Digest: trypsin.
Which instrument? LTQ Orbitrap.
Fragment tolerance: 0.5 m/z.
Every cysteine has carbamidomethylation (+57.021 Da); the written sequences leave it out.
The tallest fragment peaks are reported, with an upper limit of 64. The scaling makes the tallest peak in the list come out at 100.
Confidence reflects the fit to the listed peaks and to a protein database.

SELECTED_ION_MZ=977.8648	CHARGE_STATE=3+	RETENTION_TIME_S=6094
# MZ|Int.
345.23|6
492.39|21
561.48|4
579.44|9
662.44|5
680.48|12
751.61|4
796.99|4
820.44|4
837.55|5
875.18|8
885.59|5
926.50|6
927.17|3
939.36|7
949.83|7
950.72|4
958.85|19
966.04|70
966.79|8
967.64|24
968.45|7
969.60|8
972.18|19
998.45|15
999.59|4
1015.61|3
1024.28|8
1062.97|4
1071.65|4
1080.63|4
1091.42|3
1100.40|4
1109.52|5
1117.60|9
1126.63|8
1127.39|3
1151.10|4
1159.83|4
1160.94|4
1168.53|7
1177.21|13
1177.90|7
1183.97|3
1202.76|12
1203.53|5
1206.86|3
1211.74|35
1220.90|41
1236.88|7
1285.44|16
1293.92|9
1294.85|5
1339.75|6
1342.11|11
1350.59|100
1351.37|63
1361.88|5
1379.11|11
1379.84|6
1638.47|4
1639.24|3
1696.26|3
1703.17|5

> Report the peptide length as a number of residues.
Residue count: 31.

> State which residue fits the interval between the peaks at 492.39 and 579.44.
For a gap of 87.05, the match is serine (S), with residue mass 87.03.

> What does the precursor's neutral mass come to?
Mass (neutral) 2930.573 Da, computed as (m/z − 1.00728) × 3.

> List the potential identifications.
GGVIDTATGILGQGVSLVGGVIDTATSFLGR (near certain, 99%)

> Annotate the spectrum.
y3 +LGR: 345.23
y4 +F: 492.39
y5 +S: 579.44
y6 +T: 680.48
y7 +A: 751.61
y10 +IDT: 1080.63
y13 +GGV: 1293.92
y16^2 +SLV: 796.99
y18^2 +GV: 875.18
y19^2 +Q: 939.36
y21^2 +LG: 1024.28
y24^2 +TGI: 1159.83
b10: 885.59
b11 +L: 998.45
b15: 1339.75
b24^2: 1091.42
b25^2 +A: 1126.63
b26^2 +T: 1177.21
b27^2 +S: 1220.90
b29^2 +FL: 1350.59
b30^2 +G: 1379.11
y5-H2O: 561.48
y6-H2O: 662.44
y17-H2O^2: 837.55
y20-H2O^2: 958.85
y22-H2O^2: 1071.65
b25-H2O^2: 1117.60
b27-H2O^2: 1211.74
b28-H2O^2: 1285.44
b29-H2O^2: 1342.11
y9 or y20^2: 967.64
precursor-H2O^3: 972.18
b11 iso1: 999.59
y13 iso1: 1294.85

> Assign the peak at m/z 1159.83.
mz=1159.83; ion=y24^2; description=the last 24 residues (TGILGQGVSLVGGVIDTATSFLGR), charge 2+